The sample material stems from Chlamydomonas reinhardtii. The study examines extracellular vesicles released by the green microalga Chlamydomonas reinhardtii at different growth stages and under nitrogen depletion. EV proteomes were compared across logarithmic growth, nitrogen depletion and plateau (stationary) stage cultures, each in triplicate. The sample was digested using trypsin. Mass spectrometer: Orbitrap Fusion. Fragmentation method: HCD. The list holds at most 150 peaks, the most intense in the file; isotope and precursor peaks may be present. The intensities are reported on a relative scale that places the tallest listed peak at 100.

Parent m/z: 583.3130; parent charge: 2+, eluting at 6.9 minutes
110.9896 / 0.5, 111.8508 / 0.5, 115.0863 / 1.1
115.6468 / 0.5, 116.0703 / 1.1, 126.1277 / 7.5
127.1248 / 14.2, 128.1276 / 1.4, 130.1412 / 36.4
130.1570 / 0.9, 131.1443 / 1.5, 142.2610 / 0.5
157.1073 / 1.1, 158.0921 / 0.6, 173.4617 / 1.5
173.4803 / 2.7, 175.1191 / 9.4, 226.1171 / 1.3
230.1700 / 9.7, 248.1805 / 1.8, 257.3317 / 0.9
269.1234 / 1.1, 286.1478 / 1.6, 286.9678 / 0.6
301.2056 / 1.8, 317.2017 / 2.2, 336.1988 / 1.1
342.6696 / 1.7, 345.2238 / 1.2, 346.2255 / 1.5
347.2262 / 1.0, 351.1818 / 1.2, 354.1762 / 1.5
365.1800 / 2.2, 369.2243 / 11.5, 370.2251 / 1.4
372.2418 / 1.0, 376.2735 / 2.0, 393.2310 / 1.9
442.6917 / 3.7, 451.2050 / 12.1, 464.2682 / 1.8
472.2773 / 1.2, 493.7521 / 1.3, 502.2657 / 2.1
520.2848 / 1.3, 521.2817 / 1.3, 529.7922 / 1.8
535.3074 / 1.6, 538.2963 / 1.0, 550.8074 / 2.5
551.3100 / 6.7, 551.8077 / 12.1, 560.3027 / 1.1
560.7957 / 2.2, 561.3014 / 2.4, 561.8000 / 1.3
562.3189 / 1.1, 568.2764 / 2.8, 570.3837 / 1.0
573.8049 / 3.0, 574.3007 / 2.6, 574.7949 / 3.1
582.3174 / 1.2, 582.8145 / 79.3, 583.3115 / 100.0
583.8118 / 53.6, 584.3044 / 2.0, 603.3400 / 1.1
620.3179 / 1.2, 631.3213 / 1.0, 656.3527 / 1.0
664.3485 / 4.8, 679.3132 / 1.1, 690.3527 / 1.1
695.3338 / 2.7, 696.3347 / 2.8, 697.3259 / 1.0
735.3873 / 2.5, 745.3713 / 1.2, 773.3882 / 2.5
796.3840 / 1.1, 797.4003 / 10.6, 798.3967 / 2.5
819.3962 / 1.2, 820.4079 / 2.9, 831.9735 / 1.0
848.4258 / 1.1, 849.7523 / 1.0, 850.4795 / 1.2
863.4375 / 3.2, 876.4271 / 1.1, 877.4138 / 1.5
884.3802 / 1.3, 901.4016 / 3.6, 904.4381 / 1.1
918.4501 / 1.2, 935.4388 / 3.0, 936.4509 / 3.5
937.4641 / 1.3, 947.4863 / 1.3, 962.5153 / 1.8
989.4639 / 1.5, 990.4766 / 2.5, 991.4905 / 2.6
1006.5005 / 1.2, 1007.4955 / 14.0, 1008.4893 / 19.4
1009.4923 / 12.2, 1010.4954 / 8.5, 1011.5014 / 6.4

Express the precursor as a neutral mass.
Take the m/z, subtract 1.00728, multiply what remains by 2, and you get 1164.611 Da.

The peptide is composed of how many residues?
A total of 8 residues.

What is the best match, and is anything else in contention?
  (tmt)-YAAEAQQR | near certain, 99%

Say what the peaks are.
175.1191 is y1 +R, 502.2657 is y4 +AQQ, 631.3213 is y5 +E, 773.3882 is y7 +AA, 393.2310 is b1 +(tmt)-Y, 464.2682 is b2 +A, 535.3074 is b3 +A, 664.3485 is b4 +E, 735.3873 is b5 +A, 863.4375 is b6 +Q, 991.4905 is b7 +Q, 157.1073 is y1-H2O, 158.0921 is y1-NH3, 286.1478 is y2-NH3, 342.6696 is y6-H2O++, 574.7949 is parent-NH3++, 583.3115 is parent++, 230.1700 is whole tag, 126.1277 is reporter, 127.1248 is reporter, 128.1276 is reporter, 130.1412 is reporter, 131.1443 is reporter, 583.8118 is parent++ isotope

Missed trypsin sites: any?
Missed cleavages: none.

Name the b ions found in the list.
b1, b2, b3, b4, b5, b6 and b7.

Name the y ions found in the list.
y1, y4, y5 and y7.